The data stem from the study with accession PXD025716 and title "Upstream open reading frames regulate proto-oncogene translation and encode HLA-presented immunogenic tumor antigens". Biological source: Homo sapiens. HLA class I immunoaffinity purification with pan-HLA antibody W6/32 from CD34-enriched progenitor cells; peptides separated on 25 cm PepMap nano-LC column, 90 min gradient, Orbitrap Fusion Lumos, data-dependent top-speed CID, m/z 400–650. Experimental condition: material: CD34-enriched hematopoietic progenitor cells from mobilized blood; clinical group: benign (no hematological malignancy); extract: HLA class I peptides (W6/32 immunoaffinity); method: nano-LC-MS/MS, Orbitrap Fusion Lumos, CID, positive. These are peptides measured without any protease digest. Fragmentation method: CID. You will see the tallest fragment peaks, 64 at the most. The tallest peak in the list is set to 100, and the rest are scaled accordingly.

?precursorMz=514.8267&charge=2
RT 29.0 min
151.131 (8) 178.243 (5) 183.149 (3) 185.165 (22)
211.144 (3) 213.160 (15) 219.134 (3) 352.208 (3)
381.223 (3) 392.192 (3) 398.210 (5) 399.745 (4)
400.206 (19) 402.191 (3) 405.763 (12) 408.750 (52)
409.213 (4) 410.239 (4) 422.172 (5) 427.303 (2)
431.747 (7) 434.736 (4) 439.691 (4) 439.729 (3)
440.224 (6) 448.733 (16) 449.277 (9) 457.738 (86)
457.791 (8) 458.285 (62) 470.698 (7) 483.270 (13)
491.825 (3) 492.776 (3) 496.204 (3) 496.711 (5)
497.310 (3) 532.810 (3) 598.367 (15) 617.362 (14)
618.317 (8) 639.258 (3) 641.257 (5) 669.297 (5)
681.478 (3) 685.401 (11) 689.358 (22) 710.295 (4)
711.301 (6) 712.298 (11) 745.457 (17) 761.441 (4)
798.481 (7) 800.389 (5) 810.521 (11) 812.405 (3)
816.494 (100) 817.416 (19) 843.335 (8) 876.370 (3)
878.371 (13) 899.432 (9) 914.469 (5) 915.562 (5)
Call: IVAKRLESL
Estimated probability: 99%
Elemental formula: C46H85N13O13; Mass error: -0.1 ppm; Matched intensity: 45%; Measured neutral mass: 1027.639 Da; Order taken from the database: R5-L6
Peak labels:
219.134 y2 +SL
617.362 y5 +RLE
745.457 y6 +K
816.494 y7 +A
408.750 y7²⁺
915.562 y8 +V
458.285 y8²⁺
213.160 b2 +IV
681.478 b6
810.521 b7 +E
405.763 b7²⁺
449.277 b8²⁺ +S
798.481 y7-H2O
399.745 y7-H2O²⁺
185.165 a2
Probable co-eluting peptide: LPQANRDTL (2+), giving b2 211.144, b4 410.239, y5 618.317, y6 689.358, y7 817.416, y8 914.469